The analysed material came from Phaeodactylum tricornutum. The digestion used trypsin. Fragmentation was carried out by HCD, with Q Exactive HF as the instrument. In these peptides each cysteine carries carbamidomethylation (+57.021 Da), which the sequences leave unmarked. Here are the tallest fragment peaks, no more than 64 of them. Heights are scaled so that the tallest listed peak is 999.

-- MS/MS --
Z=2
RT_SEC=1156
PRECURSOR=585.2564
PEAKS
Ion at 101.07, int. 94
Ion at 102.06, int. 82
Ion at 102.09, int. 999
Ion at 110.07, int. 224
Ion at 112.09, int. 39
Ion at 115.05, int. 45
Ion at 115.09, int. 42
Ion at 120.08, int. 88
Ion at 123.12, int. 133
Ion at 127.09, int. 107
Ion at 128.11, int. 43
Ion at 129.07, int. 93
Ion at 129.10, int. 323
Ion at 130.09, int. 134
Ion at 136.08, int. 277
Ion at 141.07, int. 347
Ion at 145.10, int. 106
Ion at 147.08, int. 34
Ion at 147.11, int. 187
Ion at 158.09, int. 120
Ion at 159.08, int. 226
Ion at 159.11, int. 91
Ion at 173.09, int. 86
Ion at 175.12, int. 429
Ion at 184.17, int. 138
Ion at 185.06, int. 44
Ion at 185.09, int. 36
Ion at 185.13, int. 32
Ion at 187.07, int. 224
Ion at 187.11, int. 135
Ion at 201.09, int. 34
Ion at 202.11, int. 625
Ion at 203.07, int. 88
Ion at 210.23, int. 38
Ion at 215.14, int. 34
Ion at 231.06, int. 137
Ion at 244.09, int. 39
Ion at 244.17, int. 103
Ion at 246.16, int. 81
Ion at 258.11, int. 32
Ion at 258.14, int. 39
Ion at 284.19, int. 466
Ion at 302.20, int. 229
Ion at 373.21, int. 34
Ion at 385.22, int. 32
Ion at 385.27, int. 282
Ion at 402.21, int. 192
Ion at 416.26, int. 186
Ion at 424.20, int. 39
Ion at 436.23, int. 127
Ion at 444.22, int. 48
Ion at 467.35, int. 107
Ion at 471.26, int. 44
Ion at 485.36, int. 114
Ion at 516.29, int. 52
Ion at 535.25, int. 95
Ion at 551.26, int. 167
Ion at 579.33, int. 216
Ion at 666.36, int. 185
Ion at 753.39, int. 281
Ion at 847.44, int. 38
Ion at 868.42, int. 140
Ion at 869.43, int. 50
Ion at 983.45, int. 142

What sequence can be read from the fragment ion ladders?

The precursor sits at m/z 585.2564 with charge 2+, so the neutral mass is 1168.498 Da.

For the y series, read from the C-terminus and start from water plus a proton (19.018):
y1 175.12: +156.10 = R
y2 246.16: +71.04 = A
y4 416.26: +170.10 = a gap that fits A + V, or G + L/I (order open)
y5 579.33: +163.07 = Y
y6 666.36: +87.03 = S
y7 753.39: +87.03 = S
y8 868.42: +115.03 = D
y9 983.45: +115.03 = D
How far from the last y ion to MH+? 186.06 = a gap that fits A + D, or E + G (order open)

Combined: [186.06 Da]DDSSY[170.10 Da]AR. These steps give only the mass of each gap.

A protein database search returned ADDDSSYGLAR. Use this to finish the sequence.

186.06 = AD (calculated 186.064)
170.10 = GL (calculated 170.106)
Total: 1168.500 Da calculated, 1168.498 Da from the precursor.

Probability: 0.99
Marked peaks: 112.09 immonium R-NH3 | 136.08 immonium Y | 158.09 y1-NH3 | 159.08 a2 | 175.12 y1 | 187.07 b2 | 246.16 y2 | 416.26 y4 | 579.33 y5 | 666.36 y6 | 753.39 y7 | 868.42 y8 | 983.45 y9